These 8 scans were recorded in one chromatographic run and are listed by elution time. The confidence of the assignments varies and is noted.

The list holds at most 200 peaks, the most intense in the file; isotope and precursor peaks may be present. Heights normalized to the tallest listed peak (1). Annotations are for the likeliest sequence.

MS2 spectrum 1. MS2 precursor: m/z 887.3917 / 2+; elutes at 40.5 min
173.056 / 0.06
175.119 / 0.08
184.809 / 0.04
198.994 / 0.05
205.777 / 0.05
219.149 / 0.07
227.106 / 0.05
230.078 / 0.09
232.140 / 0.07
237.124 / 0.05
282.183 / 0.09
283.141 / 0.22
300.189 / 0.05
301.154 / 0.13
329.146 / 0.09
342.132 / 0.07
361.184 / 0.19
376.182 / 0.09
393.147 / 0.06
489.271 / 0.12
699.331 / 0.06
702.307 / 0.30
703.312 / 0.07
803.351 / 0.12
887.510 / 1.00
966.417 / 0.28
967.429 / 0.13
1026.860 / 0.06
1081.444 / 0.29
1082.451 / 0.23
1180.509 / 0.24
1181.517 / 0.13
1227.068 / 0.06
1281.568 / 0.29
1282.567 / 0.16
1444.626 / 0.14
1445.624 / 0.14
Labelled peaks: b2 173.056, y1 175.119, b3 230.078, y2 232.140, b4 329.146, internal-PED 342.132, y3 361.184, y6 702.307, y6 isotope 703.312, y7 803.351, y8 966.417, y8 isotope 967.429, y9 1081.444, y9 isotope 1082.451, y10 1180.509, y10 isotope 1181.517, y11 1281.568, y11 isotope 1282.567, y12 1444.626, y12 isotope 1445.624
Top hit: GDGVYTVDYTPEDEGR as its M+1 isotope 99%
Theoretical neutral mass: 1771.7537 Da
Precursor neutral mass: 1772.769 Da (M+1 peak)

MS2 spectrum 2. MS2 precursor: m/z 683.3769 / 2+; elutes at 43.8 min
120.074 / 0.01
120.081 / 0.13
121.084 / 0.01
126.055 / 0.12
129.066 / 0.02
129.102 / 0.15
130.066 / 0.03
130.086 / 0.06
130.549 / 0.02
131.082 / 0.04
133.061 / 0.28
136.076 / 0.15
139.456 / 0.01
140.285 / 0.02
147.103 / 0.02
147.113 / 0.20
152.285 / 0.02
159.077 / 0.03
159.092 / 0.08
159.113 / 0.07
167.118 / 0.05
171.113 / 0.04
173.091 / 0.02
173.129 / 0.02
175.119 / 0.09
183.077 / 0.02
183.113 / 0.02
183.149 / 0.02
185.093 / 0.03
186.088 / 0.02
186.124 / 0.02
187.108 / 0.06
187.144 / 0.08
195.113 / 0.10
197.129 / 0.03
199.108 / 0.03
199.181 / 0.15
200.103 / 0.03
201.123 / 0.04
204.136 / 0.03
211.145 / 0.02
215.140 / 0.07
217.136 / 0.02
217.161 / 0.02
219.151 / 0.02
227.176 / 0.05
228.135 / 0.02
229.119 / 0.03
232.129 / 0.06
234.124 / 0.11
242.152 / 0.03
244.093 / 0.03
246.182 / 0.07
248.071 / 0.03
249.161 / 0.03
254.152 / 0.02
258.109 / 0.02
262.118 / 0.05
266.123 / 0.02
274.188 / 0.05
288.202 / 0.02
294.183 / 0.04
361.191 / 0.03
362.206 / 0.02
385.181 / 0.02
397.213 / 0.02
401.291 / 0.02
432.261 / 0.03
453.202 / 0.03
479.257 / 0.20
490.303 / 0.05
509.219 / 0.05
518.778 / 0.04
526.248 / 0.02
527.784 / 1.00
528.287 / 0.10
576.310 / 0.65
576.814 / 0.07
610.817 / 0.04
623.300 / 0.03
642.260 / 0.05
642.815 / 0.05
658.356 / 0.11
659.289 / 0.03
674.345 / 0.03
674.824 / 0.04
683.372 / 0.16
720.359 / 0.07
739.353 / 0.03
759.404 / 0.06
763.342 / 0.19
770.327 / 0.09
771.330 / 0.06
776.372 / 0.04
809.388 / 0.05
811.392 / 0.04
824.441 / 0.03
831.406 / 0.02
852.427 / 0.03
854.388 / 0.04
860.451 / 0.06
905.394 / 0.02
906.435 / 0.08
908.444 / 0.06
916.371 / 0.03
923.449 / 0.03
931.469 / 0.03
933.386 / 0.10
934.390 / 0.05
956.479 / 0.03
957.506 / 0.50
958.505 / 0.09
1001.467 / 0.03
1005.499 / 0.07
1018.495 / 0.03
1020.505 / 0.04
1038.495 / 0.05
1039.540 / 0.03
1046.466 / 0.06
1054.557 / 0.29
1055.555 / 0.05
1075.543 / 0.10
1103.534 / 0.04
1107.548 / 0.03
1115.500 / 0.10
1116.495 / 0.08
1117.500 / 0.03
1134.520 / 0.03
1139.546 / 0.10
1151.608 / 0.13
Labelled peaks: y1-H2O 129.102, y1-NH3 130.086, y1 147.113, imm W 159.092, internal-PP-CO 167.118, internal-TP-CO 171.113, a2 187.144, internal-PP 195.113, b2-H2O 197.129, internal-TP 199.108, b2 215.140, y2 246.182, b3-H2O 294.183, y3 432.261, y8++ 479.257, y9-H2O++ 518.778, internal-PTTPE 526.248, y9++ 527.784, y9++ isotope 528.287, y10++ 576.310, y10++ isotope 576.814, internal-PPTTPE 623.300, y5 658.356, precursor++ 683.372, y6 759.404, y7 860.451, y8 957.506, y8 isotope 958.505, y9 1054.557, y9 isotope 1055.555, y10 1151.608
Top hit: LTPPPTTPEWVK 99%
Theoretical neutral mass: 1364.7340 Da
Precursor mass error: +3.8 ppm
Precursor neutral mass: 1364.739 Da

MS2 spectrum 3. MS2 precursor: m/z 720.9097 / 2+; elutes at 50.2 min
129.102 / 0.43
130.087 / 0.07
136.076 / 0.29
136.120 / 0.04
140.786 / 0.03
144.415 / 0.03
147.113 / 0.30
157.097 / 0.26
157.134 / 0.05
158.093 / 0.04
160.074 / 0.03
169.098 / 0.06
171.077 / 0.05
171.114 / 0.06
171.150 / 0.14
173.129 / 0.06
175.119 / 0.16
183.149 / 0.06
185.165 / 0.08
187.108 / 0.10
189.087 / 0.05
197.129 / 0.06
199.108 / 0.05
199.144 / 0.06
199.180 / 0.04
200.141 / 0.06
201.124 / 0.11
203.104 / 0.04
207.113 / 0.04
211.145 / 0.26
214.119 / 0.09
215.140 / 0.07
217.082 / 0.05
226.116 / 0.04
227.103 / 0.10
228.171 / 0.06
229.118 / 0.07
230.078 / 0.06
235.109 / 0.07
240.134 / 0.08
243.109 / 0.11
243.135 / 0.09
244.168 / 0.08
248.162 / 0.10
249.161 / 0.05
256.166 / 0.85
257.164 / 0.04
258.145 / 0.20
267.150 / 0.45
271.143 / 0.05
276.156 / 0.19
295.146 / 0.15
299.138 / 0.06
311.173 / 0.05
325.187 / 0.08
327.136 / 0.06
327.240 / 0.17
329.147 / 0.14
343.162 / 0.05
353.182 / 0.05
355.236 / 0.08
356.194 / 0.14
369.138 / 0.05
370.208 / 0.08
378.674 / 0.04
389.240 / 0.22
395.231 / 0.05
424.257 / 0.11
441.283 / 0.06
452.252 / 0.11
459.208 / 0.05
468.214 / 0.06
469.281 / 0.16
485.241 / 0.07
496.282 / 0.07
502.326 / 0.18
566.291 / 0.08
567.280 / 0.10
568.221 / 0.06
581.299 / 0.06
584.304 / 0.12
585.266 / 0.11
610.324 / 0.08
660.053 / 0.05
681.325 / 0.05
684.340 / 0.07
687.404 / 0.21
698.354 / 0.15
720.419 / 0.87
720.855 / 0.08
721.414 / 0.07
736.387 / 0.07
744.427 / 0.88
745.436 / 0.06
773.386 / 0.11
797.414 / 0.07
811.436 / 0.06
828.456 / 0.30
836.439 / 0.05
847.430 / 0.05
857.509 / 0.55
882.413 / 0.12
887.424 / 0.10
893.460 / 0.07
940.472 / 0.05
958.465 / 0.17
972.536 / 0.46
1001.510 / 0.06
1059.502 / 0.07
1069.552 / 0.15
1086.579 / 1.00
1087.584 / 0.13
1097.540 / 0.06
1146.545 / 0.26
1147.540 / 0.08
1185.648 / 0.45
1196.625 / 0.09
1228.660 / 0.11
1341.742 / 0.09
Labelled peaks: none made
Top hit: no reliable match
Precursor neutral mass: 1439.805 Da

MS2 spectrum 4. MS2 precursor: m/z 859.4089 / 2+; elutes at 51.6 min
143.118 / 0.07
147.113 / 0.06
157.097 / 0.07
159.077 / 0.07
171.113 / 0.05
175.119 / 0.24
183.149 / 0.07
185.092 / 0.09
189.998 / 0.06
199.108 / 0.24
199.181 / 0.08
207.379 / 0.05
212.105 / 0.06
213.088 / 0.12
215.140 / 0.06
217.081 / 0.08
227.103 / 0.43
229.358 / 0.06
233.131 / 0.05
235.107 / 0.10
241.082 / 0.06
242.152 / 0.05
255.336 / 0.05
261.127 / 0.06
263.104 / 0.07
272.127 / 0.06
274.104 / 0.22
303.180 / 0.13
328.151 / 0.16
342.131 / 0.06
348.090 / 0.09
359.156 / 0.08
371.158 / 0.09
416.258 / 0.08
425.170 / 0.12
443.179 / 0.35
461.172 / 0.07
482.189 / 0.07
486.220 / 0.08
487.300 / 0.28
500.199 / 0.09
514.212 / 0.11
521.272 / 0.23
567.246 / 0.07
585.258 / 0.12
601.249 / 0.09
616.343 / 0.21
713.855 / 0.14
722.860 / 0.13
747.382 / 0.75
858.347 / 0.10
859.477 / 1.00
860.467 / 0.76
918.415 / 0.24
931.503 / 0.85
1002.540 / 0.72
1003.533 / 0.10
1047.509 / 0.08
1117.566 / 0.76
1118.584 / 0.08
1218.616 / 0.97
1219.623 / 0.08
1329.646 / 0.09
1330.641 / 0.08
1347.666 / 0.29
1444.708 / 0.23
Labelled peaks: none made
Top hit: no reliable match
Precursor neutral mass: 1716.803 Da

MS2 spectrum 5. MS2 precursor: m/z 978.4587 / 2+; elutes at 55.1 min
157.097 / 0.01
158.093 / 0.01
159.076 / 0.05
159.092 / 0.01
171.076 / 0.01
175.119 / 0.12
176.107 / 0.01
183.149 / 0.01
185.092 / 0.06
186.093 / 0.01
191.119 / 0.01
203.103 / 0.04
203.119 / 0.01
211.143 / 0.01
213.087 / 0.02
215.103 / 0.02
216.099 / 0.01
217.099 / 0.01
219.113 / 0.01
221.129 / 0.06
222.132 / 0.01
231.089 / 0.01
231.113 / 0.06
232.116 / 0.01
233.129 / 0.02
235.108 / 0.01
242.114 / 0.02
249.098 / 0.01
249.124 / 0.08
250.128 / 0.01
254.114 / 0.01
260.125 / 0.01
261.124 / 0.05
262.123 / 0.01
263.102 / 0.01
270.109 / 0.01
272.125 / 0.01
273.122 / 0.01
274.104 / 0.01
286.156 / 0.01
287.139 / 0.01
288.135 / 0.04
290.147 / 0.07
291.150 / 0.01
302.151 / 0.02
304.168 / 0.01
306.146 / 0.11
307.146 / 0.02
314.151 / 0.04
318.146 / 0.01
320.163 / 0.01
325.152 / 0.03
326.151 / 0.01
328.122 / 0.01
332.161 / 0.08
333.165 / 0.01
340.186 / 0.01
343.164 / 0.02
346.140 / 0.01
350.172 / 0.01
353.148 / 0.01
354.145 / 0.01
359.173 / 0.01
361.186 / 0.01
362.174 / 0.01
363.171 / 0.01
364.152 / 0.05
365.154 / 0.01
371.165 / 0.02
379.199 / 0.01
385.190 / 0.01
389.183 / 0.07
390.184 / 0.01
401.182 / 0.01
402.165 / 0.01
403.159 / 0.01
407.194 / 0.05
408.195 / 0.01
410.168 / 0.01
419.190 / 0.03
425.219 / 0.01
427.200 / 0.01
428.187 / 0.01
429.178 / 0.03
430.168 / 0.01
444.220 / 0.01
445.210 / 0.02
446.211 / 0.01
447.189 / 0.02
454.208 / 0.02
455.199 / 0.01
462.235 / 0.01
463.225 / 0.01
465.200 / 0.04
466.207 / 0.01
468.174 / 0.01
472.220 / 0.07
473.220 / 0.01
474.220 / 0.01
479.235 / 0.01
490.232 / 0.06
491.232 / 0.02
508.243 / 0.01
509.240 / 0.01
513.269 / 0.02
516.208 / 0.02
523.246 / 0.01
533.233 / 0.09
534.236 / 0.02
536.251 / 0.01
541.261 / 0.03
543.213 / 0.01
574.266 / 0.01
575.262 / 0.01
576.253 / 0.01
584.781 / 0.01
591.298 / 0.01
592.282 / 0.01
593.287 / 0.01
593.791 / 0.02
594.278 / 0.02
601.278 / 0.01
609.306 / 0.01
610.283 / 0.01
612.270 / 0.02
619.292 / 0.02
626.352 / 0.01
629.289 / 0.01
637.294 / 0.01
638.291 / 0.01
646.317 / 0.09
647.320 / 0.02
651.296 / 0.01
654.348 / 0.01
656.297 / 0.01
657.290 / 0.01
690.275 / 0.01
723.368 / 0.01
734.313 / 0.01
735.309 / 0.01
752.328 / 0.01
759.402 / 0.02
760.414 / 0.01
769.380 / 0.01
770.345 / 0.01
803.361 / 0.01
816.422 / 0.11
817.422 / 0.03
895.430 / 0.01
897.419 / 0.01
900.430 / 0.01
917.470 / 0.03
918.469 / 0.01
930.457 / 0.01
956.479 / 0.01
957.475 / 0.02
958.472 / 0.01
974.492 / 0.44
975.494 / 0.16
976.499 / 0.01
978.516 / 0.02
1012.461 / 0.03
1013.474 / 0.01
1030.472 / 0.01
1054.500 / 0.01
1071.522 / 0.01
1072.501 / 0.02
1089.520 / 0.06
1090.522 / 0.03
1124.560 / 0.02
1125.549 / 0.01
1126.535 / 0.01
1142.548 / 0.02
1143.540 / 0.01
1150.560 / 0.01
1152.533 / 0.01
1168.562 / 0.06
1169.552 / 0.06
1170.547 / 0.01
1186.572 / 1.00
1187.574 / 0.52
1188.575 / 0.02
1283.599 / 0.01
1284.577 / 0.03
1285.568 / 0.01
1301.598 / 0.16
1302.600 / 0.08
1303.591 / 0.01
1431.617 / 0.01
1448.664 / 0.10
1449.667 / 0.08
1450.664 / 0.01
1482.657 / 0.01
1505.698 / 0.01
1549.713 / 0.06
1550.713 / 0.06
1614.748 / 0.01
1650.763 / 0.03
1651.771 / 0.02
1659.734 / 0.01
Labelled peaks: none made
Top hit: unassigned
Precursor neutral mass: 1954.903 Da

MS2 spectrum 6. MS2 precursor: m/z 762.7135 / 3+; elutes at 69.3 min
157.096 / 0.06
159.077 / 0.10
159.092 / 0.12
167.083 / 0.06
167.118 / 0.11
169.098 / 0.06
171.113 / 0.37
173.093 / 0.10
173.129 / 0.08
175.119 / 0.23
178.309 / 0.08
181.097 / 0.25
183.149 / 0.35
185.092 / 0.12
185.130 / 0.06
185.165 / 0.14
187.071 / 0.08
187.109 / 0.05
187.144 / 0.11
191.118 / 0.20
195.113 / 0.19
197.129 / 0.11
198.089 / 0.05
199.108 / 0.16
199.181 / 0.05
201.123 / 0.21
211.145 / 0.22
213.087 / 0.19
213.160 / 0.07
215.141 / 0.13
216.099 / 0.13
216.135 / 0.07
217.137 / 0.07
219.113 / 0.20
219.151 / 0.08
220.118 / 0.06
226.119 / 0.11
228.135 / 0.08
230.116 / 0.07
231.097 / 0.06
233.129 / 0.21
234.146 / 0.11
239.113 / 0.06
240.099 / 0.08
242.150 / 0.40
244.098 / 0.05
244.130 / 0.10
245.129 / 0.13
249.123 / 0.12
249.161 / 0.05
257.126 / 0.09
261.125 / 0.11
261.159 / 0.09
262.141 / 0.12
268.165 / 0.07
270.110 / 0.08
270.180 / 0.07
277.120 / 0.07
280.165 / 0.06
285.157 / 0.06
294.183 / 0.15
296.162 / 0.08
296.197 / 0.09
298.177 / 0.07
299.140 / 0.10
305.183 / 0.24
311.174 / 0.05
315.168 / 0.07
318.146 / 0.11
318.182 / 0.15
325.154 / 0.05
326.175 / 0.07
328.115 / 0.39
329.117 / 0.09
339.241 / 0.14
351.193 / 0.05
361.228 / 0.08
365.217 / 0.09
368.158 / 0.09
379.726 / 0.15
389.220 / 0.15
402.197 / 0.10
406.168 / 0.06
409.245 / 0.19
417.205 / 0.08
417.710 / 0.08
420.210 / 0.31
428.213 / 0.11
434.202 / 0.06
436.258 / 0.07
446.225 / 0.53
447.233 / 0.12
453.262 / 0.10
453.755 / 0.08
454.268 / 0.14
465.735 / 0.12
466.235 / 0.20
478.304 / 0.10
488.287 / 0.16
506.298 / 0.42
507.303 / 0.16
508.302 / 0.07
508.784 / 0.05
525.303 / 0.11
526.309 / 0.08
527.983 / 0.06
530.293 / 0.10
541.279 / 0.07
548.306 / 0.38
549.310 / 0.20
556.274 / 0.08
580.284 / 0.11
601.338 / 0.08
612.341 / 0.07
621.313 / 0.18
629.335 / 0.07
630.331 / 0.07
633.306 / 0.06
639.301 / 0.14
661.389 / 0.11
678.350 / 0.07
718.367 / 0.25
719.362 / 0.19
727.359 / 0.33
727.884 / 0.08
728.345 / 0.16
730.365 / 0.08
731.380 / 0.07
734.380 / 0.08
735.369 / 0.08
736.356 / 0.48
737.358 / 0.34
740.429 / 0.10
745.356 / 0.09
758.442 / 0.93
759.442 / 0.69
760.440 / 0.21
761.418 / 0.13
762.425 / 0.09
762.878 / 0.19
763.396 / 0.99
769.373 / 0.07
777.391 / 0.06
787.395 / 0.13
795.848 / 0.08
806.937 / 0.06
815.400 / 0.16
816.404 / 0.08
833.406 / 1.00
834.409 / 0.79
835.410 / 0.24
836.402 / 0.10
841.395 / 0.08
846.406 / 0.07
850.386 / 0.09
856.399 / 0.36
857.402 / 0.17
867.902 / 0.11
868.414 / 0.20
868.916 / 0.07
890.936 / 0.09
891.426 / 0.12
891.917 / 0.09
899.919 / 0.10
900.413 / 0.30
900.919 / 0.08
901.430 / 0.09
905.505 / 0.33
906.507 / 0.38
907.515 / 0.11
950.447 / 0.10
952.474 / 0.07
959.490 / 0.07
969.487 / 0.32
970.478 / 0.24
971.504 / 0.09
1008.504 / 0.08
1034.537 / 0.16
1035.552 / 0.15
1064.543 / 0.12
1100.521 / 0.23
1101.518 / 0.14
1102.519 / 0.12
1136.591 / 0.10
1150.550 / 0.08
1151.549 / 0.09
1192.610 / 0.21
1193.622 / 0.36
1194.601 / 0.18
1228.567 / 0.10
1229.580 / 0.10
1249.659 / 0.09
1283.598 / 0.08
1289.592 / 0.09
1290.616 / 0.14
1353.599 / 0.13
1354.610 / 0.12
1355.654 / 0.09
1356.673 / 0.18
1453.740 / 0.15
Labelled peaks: y1 175.119, a2 191.118, b2 219.113, b2 isotope 220.118, b4 434.202, y3 466.235, y4 580.284, b6-NH3 629.335, y5 727.359, y6 856.399, y6 isotope 857.402, y7 969.487, y17++ 1034.537, y8 1100.521, y8 isotope 1101.518, y8 2nd isotope 1102.519, y9 1228.567, y9 isotope 1229.580
Top hit: FANTLVGVQQQMLEFNQYR 90%
Theoretical neutral mass: 2285.1263 Da
Precursor mass error: -3.3 ppm
Precursor neutral mass: 2285.119 Da

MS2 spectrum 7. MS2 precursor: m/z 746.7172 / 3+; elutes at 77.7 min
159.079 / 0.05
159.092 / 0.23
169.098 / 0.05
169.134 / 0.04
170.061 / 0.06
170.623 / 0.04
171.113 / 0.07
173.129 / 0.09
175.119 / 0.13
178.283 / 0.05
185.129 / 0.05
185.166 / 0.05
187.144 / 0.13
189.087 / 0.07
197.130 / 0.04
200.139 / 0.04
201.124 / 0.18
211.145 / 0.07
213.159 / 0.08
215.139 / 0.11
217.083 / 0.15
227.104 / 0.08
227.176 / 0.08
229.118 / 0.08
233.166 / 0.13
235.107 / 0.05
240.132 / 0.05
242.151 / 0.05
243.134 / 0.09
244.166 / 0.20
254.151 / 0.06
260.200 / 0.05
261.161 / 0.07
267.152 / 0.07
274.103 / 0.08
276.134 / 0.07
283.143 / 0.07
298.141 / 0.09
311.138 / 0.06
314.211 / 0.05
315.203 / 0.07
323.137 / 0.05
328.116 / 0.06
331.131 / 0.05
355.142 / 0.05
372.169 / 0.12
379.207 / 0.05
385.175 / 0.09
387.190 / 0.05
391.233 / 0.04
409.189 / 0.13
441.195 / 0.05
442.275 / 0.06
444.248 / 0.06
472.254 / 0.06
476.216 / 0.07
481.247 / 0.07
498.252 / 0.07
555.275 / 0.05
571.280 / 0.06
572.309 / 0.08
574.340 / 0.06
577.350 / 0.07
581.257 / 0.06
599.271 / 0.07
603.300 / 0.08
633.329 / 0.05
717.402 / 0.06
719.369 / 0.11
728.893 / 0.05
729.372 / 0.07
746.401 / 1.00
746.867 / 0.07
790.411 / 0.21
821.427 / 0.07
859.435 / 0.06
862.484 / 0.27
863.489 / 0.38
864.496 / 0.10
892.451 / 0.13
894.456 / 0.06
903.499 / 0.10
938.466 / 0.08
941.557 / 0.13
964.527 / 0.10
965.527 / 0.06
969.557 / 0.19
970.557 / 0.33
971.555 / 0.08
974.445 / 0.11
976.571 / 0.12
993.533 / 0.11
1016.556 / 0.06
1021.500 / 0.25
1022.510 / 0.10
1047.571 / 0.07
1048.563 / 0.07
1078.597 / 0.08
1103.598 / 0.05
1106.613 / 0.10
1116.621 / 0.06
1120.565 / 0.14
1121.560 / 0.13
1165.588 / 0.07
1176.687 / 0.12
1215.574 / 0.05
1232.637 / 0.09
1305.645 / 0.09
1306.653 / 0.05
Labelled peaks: a2 187.144, b2-H2O 197.130, b2 215.139, y2 244.166, y3 315.203, y7-NH3++ 387.190, y4 444.248, y5-NH3 555.275, y5 572.309, b6-H2O 581.257, b6 599.271, y6 719.369, y7 790.411, y8 903.499, y10 1165.588
Top hit: LTPDDGLTFIDFIAFQEAPK 99%
Theoretical neutral mass: 2237.1256 Da
Precursor mass error: +1.9 ppm
Precursor neutral mass: 2237.130 Da

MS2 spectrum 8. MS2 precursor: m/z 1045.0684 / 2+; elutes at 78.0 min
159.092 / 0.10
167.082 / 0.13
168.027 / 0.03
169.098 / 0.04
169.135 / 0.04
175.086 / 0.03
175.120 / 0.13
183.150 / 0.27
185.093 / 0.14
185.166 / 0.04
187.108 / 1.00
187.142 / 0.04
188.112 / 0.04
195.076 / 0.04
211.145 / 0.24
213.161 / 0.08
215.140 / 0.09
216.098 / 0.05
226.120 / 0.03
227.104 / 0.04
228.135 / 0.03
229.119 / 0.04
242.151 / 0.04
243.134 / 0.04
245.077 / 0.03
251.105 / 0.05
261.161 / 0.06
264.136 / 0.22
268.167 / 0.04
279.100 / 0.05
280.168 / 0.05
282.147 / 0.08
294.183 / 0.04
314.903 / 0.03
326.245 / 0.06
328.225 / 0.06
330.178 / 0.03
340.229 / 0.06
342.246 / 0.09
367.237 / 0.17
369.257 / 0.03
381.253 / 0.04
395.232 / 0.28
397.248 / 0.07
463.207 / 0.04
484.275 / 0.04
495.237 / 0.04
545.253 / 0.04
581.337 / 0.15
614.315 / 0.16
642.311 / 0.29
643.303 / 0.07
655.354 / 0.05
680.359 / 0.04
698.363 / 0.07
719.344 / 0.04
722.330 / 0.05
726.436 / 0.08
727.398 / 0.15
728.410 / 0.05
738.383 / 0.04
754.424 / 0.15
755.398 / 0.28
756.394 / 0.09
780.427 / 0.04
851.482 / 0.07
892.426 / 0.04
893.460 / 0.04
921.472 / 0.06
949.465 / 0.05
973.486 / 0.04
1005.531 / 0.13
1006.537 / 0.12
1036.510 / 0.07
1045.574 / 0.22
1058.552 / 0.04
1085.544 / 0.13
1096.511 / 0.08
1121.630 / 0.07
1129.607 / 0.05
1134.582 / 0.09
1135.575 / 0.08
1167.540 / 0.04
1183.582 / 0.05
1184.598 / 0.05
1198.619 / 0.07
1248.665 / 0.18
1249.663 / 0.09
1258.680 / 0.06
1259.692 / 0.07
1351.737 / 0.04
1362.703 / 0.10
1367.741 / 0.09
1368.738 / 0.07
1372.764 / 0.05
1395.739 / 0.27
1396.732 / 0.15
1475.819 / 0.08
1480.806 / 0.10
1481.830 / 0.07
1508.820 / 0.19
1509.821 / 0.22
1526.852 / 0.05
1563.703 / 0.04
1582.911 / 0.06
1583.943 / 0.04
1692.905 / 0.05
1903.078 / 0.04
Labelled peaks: imm W 159.092, y2-H2O 169.098, a2 185.166, y2 187.108, y2 isotope 188.112, b2 213.161, internal-PSP-H2O 264.136, internal-PSP 282.147, b3 326.245, internal-IPSP 395.232, y4 397.248, y5 484.275, internal-PPWN 495.237, internal-PWNF 545.253, y6 581.337, internal-PPWNF 642.311, b11++ 698.363, a6 726.436, b6 754.424, b7 851.482, b10 1248.665, b10 isotope 1249.663, a11 1367.741, a11 isotope 1368.738, b11 1395.739, b11 isotope 1396.732, b12 1508.820, b12 isotope 1509.821, b14 1692.905
Top hit: VLLYQHPPWNFIPSPLPA 99%
Theoretical neutral mass: 2088.1197 Da
Precursor mass error: +1.2 ppm
Precursor neutral mass: 2088.122 Da

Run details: Digestion protease: trypsin. The data come from Orbitrap Fusion Lumos.